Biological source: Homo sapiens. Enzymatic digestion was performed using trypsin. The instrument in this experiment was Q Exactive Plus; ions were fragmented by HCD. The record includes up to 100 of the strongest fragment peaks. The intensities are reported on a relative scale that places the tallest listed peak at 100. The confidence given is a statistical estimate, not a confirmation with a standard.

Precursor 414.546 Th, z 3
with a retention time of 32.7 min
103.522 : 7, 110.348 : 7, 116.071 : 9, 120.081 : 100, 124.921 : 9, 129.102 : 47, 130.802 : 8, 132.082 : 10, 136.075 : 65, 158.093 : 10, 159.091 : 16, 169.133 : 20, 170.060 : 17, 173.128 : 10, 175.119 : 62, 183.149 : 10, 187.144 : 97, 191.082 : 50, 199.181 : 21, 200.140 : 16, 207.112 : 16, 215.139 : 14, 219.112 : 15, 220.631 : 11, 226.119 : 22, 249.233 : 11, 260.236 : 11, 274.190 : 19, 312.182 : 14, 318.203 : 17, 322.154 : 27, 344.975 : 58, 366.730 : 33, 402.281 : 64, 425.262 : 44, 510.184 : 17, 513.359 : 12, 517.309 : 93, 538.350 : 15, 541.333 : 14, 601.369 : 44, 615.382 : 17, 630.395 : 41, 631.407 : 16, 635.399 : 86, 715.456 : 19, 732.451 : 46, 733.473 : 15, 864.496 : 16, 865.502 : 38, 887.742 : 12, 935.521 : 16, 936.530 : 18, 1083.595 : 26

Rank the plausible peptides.
YWC(+57.02)PPLLHR, 99%

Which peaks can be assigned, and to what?
136.075 imm(Y)
158.093 y1-NH3+
159.091 imm(W)
175.119 y1+
312.182 y2+
318.203 y5++
322.154 a2+
366.730 y6++
425.262 y3+
510.184 b3+
538.350 y4+
635.399 y5+
732.451 y6+